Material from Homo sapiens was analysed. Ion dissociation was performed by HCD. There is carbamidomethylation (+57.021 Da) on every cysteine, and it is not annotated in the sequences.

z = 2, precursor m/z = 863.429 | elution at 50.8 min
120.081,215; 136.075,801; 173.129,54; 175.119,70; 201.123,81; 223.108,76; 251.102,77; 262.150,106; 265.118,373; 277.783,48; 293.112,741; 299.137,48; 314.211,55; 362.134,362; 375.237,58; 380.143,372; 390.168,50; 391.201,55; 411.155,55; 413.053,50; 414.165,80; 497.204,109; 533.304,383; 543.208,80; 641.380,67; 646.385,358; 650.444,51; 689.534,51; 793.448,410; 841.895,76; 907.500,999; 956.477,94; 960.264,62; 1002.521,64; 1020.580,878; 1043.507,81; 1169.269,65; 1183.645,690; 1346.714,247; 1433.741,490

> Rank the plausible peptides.
YESYYLNFISAISR, confident, 99%

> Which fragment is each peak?
F immonium (120.081); Y immonium (136.075); IS-CO internal (173.129); y1 (175.119); IS internal (201.123); SY-CO internal (223.108); SY internal (251.102); y2 (262.150); a2 (265.118); b2 (293.112); b3-H2O (362.134); y3 (375.237); b3 (380.143); SYY internal (414.165); y5 (533.304); b4 (543.208); y6 (646.385); y7 (793.448); y8 (907.500); y9 (1020.580); y10 (1183.645); y11 (1346.714); y12 (1433.741)

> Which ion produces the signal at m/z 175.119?
The m/z 175.119 peak is y1, meaning the last residue (R), charge 1+.